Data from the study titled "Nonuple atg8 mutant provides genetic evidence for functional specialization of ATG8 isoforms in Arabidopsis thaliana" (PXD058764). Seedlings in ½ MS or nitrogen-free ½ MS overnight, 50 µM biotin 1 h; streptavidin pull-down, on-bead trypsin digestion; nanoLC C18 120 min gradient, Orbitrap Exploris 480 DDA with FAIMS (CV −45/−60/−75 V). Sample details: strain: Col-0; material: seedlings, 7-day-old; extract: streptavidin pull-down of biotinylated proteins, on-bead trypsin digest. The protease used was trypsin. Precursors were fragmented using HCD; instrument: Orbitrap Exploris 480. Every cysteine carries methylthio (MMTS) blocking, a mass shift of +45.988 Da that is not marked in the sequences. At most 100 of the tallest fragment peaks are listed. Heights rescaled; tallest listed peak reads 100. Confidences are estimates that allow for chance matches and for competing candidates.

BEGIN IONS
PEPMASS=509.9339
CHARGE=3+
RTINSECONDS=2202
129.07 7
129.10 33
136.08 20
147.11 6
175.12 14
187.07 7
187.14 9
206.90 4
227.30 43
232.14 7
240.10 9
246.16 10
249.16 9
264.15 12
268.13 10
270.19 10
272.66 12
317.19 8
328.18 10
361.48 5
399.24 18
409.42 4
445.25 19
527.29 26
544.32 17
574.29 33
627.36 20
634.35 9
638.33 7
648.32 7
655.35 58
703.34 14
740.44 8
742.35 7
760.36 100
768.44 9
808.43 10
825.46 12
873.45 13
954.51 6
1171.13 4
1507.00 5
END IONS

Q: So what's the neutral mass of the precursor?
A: Multiplying (m/z − 1.00728) by 3 gives a neutral mass of 1526.780 Da.

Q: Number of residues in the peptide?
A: The peptide is 13 residues long.

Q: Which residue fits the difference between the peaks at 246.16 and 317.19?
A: Here the gap is 71.03, a match for alanine (A) with its residue mass of 71.04.

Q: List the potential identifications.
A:
1. RLEQQLGEEQAAR	99%

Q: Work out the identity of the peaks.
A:
175.12,y1
187.07,internal GE
246.16,y2
264.15,b4++
270.19,b2
317.19,y3
328.18,b5++
399.24,b3
445.25,y4
527.29,b4
574.29,y5
627.36,a5
638.33,b5-NH3
655.35,b5
703.34,y6
740.44,a6
742.35,y7-H2O
760.36,y7
768.44,b6
808.43,b7-NH3
825.46,b7
873.45,y8
954.51,b8

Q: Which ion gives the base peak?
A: What appears at m/z 760.36 is y7, namely the last 7 residues (GEEQAAR), charge 1+.

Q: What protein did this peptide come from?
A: Immune-associated nucleotide-binding protein 9 (IAN9, F4HT21), residues 285 to 297; number of other genes with the same peptide: 1.

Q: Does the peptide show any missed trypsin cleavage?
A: 1 found, after R1.

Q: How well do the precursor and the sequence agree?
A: theoretical_mz=509.9340; error=-0.2 ppm.